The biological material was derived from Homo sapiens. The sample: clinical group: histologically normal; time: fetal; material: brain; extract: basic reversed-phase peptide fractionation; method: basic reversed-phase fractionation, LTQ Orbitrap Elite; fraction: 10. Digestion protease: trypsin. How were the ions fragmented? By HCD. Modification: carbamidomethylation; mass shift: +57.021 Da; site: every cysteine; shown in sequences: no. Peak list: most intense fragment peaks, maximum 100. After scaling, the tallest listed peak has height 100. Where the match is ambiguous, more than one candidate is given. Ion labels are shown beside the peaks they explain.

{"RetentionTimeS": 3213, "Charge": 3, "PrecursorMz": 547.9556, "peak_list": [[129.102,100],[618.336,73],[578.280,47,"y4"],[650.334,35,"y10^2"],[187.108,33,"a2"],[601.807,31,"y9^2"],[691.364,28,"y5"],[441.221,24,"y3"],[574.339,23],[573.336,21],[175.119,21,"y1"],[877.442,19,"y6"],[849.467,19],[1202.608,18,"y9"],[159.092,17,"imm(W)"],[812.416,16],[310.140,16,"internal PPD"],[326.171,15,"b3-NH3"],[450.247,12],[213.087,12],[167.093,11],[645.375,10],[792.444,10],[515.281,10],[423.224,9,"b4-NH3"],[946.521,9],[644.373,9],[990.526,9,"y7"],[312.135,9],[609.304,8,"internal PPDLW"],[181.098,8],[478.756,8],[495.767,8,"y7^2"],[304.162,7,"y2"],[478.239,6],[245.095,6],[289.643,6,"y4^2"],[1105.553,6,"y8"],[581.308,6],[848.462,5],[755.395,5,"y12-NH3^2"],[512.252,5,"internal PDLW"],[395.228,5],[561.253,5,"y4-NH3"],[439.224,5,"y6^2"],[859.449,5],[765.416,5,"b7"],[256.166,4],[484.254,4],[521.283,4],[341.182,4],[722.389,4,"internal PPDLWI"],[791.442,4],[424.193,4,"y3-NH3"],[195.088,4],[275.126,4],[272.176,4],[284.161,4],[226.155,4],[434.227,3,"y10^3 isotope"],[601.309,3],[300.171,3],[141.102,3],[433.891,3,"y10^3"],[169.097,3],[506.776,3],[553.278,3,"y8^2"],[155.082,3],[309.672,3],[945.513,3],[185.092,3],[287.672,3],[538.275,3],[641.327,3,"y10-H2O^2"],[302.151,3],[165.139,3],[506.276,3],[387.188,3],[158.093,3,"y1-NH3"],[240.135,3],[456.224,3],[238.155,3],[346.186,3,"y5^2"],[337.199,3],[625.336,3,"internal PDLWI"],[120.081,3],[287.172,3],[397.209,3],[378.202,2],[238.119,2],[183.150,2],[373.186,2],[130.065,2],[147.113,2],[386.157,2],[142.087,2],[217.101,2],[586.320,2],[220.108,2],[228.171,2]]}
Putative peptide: DVKPPDLWIHHER
Assignment confidence: 99%
PTMs: none; Chemical formula: C75H112N22O20; Theoretical neutral mass: 1640.8423 Da; Precursor mass error: +1.6 ppm; From protein: Neogenin (NEO1, Q92859); Taxon: Homo sapiens
Looks chimeric with: M(ox)PGFAPLTSR, 2+, precursor 546.78. Ions: b2 = 245.095; y5 = 573.336; y6 = 644.373; y7 = 791.442; y8 = 848.462; y9 = 945.513